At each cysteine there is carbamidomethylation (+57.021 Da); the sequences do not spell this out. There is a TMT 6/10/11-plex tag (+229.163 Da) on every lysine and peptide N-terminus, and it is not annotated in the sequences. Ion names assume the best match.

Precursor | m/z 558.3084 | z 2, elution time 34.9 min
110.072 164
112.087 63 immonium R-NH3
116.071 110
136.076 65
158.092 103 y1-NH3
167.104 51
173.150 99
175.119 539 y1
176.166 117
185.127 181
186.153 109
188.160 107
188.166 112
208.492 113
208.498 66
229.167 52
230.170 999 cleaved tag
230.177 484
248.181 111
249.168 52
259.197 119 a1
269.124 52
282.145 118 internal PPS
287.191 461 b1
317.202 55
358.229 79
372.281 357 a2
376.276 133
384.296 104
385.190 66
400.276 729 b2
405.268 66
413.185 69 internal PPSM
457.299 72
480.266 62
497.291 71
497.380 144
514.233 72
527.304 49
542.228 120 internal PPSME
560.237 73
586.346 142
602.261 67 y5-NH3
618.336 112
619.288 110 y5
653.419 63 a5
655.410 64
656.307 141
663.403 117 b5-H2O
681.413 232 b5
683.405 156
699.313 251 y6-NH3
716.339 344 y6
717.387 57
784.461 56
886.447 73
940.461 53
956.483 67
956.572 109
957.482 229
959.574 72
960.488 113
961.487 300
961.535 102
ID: GLPPSMER
Posterior probability: 0.99
Chemical formula: C45[13C]4H83N12[15N]O14S | Precursor mass error: +1.3 ppm | Explained intensity: 50% | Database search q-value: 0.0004 | Protein's organism: Homo sapiens | Neutral mass: 1114.602 Da

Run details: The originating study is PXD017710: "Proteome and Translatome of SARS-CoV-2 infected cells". Species sampled: Homo sapiens. Conditions of this sample: run type: fraction series; material: cells; fraction: 4. Protein digestion was performed with trypsin. Instrument and fragmentation method: Q Exactive HF, HCD.